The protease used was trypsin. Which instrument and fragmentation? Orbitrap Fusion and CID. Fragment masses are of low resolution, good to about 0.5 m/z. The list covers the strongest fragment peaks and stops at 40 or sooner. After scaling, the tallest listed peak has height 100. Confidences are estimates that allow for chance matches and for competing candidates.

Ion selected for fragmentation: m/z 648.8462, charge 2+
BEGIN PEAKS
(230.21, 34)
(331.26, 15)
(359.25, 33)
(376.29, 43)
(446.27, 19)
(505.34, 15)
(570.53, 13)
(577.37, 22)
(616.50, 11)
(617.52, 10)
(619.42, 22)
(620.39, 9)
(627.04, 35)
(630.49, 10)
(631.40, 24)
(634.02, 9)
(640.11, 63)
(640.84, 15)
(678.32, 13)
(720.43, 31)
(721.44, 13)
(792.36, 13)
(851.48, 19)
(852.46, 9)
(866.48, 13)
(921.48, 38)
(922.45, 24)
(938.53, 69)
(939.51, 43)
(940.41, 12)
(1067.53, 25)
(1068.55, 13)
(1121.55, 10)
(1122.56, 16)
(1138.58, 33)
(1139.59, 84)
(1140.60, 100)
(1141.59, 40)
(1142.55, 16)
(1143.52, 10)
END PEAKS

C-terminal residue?
Lysine, K.

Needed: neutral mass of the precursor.
Using (m/z − 1.00728) × 2, the mass is 1295.678 Da.

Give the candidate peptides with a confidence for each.
[TMT6plex]-ESMTNEK[TMT6plex], probability 0.99

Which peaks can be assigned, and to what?
y6 = 938.53, precursor-H2O²⁺ = 640.11, y1 = 376.29, y6+i = 939.51, b6 = 921.48, b1 = 359.25, y4 = 720.43, b6+i = 922.45, b3 = 577.37, y3 = 619.42, b2 = 446.27, y5 = 851.48, a1 = 331.26, y2 = 505.34, b5 = 792.36, b4 = 678.32, y4+i = 721.44, y5+i = 852.46, y3+i = 620.39